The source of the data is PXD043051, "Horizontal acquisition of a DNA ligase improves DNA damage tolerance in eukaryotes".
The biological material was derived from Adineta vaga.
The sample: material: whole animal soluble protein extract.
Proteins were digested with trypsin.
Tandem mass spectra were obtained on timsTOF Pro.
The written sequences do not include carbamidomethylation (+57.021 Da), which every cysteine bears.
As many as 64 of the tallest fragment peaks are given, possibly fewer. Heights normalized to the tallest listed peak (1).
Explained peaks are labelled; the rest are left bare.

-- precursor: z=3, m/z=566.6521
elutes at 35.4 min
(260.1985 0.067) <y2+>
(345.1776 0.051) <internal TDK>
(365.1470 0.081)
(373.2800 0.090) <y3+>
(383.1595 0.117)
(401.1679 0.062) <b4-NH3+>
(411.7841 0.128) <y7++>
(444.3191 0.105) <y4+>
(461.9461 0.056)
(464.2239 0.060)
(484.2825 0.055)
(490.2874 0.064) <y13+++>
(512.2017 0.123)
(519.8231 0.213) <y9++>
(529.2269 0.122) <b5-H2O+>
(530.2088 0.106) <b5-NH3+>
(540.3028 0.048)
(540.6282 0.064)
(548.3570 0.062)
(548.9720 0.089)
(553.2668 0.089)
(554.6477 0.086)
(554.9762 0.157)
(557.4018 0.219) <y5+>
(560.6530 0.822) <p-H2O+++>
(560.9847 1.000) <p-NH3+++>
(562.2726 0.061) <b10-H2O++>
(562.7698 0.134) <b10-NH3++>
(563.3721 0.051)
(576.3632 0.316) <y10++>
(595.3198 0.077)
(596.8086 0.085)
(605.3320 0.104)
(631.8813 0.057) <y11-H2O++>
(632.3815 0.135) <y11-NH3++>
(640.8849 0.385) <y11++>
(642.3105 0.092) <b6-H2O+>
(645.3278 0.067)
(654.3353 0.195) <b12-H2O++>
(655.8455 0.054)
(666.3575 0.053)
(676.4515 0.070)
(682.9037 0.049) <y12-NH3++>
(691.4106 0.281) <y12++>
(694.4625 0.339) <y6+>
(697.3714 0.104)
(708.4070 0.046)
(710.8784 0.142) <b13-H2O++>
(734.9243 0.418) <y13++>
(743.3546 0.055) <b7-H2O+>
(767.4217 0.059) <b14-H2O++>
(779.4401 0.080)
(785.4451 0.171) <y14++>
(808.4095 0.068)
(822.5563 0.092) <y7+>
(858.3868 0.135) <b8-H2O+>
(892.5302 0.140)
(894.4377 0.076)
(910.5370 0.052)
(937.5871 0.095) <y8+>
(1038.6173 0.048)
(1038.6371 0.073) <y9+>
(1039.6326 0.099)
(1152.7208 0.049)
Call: QTSTELTDKHIALLK (confident)
Molecular formula: C74H128N20O25; Calculated mass: 1696.9359 Da; Precursor mass error: -0.9 ppm; Backbone bonds with an ion: 13 of 14; Order not shown by the fragments: L14-K15